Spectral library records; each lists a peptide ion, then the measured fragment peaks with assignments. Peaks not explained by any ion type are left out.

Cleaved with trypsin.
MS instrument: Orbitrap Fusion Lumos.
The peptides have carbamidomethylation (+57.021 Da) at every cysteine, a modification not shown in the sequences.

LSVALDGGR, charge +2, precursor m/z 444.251
143.118	108 <internal VA-CO>
158.092	49 <y1-NH3>
159.113	69 <internal SV-CO>
171.112	74 <internal VA>
173.128	335 <a2>
175.119	112 <y1>
183.112	76 <b2-H2O>
187.107	52 <internal SV>
201.123	245 <b2>
240.132	25 <internal SVA-H2O>
258.145	73 <internal SVA>
272.135	24 <y3-NH3>
282.180	164 <b3-H2O>
289.161	561 <y3>
300.191	32 <b3>
387.160	40 <y4-NH3>
404.189	217 <y4>
517.271	448 <y5>
571.282	29 <y6-NH3>
588.308	999 <y6>
687.376	505 <y7>
756.391	25 <y8-H2O>
757.377	22 <y8-NH3>
774.408	531 <y8>
Estimated probability: 0.99

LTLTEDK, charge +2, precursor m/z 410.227
129.102	999 <y1-H2O>
130.086	294 <y1-NH3>
147.112	390 <y1>
187.144	494 <a2>
197.129	168 <b2-H2O>
215.139	213 <b2>
262.139	402 <y2>
373.173	163 <y3-H2O>
391.187	93 <y3>
492.233	267 <y4>
587.310	78 <y5-H2O>
605.314	603 <y5>
706.360	612 <y6>
Estimated probability: 0.99